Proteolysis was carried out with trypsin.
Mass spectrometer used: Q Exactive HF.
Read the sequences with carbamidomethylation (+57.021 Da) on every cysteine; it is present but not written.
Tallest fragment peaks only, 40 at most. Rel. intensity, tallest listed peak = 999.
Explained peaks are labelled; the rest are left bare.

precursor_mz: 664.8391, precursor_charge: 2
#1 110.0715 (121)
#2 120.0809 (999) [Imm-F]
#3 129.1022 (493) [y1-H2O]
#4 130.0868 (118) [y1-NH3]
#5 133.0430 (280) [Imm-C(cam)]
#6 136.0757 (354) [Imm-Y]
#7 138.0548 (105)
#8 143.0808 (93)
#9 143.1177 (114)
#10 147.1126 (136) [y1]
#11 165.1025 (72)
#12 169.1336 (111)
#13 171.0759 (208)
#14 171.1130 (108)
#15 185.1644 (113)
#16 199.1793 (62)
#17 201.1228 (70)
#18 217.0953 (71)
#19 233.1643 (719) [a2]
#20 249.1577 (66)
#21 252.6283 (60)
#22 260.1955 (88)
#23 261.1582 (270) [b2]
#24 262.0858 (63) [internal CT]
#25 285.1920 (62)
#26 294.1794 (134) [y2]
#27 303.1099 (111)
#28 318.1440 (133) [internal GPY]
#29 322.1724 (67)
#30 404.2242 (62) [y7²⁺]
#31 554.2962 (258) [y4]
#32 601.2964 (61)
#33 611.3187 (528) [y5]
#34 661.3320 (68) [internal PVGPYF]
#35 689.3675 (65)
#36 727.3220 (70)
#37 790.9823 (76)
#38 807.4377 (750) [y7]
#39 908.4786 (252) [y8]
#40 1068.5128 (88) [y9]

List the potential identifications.
IFCTPVGPYFK [very high, 99%]

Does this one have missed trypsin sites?
No missed cleavages.

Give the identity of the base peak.
m/z: 120.0809 | Ion: Imm-F | Description: the immonium ion of phenylalanine